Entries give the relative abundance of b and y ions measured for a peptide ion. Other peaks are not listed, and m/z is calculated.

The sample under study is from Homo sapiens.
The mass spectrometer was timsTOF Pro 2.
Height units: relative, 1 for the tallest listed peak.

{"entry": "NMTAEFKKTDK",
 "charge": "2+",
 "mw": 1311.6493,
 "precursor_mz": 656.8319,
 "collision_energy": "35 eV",
 "ions": [
  {"MZ": 262.140, "int": 0.159, "ion": "y(2)"},
  {"MZ": 347.138, "int": 0.725, "ion": "b(3)"},
  {"MZ": 363.187, "int": 1.000, "ion": "y(3)"},
  {"MZ": 491.282, "int": 0.449, "ion": "y(4)"},
  {"MZ": 547.218, "int": 0.783, "ion": "b(5)"},
  {"MZ": 619.377, "int": 0.551, "ion": "y(5)"},
  {"MZ": 766.446, "int": 0.203, "ion": "y(6)"},
  {"MZ": 895.488, "int": 0.768, "ion": "y(7)"},
  {"MZ": 950.476, "int": 0.159, "ion": "b(8)"},
  {"MZ": 966.525, "int": 0.493, "ion": "y(8)"},
  {"MZ": 1067.573, "int": 0.957, "ion": "y(9)"},
  {"MZ": 1166.551, "int": 0.290, "ion": "b(10)"},
  {"MZ": 1198.614, "int": 0.406, "ion": "y(10)"}
]}

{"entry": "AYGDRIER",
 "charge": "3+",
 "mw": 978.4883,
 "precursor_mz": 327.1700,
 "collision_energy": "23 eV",
 "ions": [
  {"MZ": 287.177, "int": 0.766, "ion": "y(4)²⁺"},
  {"MZ": 304.162, "int": 1.000, "ion": "y(2)"},
  {"MZ": 373.201, "int": 0.656, "ion": "y(6)²⁺"},
  {"MZ": 417.246, "int": 0.906, "ion": "y(3)"},
  {"MZ": 454.733, "int": 0.375, "ion": "y(7)²⁺"}
]}

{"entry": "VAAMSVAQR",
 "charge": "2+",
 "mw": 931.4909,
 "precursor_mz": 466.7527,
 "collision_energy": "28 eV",
 "ions": [
  {"MZ": 303.178, "int": 0.303, "ion": "y(2)"},
  {"MZ": 374.215, "int": 0.268, "ion": "y(3)"},
  {"MZ": 473.283, "int": 0.295, "ion": "y(4)"},
  {"MZ": 559.291, "int": 0.049, "ion": "b(6)"},
  {"MZ": 560.315, "int": 1.000, "ion": "y(5)"},
  {"MZ": 630.328, "int": 0.125, "ion": "b(7)"},
  {"MZ": 691.356, "int": 0.330, "ion": "y(6)"},
  {"MZ": 762.393, "int": 0.589, "ion": "y(7)"},
  {"MZ": 833.430, "int": 0.214, "ion": "y(8)"}
]}

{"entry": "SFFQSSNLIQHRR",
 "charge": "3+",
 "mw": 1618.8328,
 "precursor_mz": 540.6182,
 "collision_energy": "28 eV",
 "ions": [
  {"MZ": 235.108, "int": 0.644, "ion": "b(2)"},
  {"MZ": 355.214, "int": 0.276, "ion": "y(5)²⁺"},
  {"MZ": 411.756, "int": 0.345, "ion": "y(6)²⁺"},
  {"MZ": 468.279, "int": 0.115, "ion": "y(3)"},
  {"MZ": 468.778, "int": 0.460, "ion": "y(7)²⁺"},
  {"MZ": 512.294, "int": 0.540, "ion": "y(8)²⁺"},
  {"MZ": 555.810, "int": 1.000, "ion": "y(9)²⁺"},
  {"MZ": 619.839, "int": 0.942, "ion": "y(10)²⁺"},
  {"MZ": 693.373, "int": 0.942, "ion": "y(11)²⁺"},
  {"MZ": 766.908, "int": 0.379, "ion": "y(12)²⁺"},
  {"MZ": 822.506, "int": 0.126, "ion": "y(6)"},
  {"MZ": 936.549, "int": 0.402, "ion": "y(7)"}
]}

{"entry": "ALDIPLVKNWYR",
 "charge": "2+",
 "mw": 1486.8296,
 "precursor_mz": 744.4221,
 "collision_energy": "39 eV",
 "ions": [
  {"MZ": 300.155, "int": 0.591, "ion": "b(3)"},
  {"MZ": 413.239, "int": 0.134, "ion": "b(4)"},
  {"MZ": 510.292, "int": 0.239, "ion": "b(5)"},
  {"MZ": 524.262, "int": 0.040, "ion": "y(3)"},
  {"MZ": 638.305, "int": 0.268, "ion": "y(4)"},
  {"MZ": 722.445, "int": 0.036, "ion": "b(7)"},
  {"MZ": 766.399, "int": 0.141, "ion": "y(5)"},
  {"MZ": 865.468, "int": 0.188, "ion": "y(6)"},
  {"MZ": 978.552, "int": 0.185, "ion": "y(7)"},
  {"MZ": 1075.605, "int": 1.000, "ion": "y(8)"},
  {"MZ": 1188.689, "int": 0.101, "ion": "y(9)"},
  {"MZ": 1303.716, "int": 0.036, "ion": "y(10)"}
]}

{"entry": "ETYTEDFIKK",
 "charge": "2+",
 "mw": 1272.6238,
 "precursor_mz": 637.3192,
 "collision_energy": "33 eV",
 "ions": [
  {"MZ": 231.098, "int": 1.000, "ion": "b(2)"},
  {"MZ": 275.208, "int": 0.700, "ion": "y(2)"},
  {"MZ": 394.161, "int": 0.820, "ion": "b(3)"},
  {"MZ": 535.360, "int": 0.480, "ion": "y(4)"},
  {"MZ": 650.387, "int": 0.760, "ion": "y(5)"},
  {"MZ": 779.430, "int": 0.440, "ion": "y(6)"},
  {"MZ": 880.477, "int": 0.480, "ion": "y(7)"},
  {"MZ": 1043.541, "int": 0.200, "ion": "y(8)"},
  {"MZ": 1144.589, "int": 0.200, "ion": "y(9)"}
]}

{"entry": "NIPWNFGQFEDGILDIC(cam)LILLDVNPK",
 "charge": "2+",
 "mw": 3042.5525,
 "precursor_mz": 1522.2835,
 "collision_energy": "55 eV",
 "ions": [
  {"MZ": 358.208, "int": 0.938, "ion": "y(3)"},
  {"MZ": 572.304, "int": 0.729, "ion": "y(5)"},
  {"MZ": 685.388, "int": 0.771, "ion": "y(6)"},
  {"MZ": 798.472, "int": 0.417, "ion": "y(7)"},
  {"MZ": 829.399, "int": 0.208, "ion": "b(7)"},
  {"MZ": 1184.671, "int": 0.938, "ion": "y(10)"},
  {"MZ": 1297.755, "int": 1.000, "ion": "y(11)"},
  {"MZ": 1348.596, "int": 0.208, "ion": "b(11)"},
  {"MZ": 1525.866, "int": 0.625, "ion": "y(13)"}
]}